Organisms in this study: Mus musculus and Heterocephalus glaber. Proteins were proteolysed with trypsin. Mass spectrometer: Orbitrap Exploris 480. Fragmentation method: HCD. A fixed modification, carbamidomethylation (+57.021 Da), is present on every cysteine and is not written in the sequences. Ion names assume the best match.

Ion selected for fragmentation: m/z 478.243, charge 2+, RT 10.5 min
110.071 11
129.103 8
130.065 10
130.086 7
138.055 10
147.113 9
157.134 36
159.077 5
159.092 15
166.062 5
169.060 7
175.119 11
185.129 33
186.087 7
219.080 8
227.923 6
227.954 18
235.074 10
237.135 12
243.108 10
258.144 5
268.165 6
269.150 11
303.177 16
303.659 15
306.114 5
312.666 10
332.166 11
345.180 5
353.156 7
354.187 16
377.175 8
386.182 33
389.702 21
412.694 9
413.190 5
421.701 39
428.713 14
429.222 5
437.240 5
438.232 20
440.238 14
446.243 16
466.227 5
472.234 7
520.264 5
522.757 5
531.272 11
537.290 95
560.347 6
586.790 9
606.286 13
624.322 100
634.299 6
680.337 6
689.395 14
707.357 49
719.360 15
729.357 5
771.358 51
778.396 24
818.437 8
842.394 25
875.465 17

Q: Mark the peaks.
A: 175.119: y1; 303.177: y2; 440.238: y3; 537.290: y4; 269.150: y4++; 624.322: y5; 312.666: y5++; 771.358: y6; 386.182: y6++; 842.394: y7; 421.701: y7++; 185.129: b2; 332.166: b3; 520.264: y4-NH3; 303.659: y5-H2O++; 707.357: y6-CH4SO; 377.175: y6-H2O++; 778.396: y7-CH4SO; 389.702: y7-CH4SO++; 412.694: y7-H2O++; 413.190: y7-NH3++; 268.165: b3-CH4SO; 157.134: a2; 446.243: prec-CH4SO++; 219.080: internal AM(ox); 235.074: internal M(ox)S; 306.114: internal AM(ox)S; 110.071: imm H

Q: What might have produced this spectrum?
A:
* LAM(ox)SPHQR 99%

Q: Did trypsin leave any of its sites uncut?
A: No, none.

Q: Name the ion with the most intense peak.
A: m/z 624.322 = y5; the last 5 residues (SPHQR), charge 1+.

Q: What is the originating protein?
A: Protein phosphatase 1 regulatory subunit 1A (Ppp1r1a, G5BID0, Heterocephalus glaber), residues 64 to 71.

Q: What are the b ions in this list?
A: b2 and b3.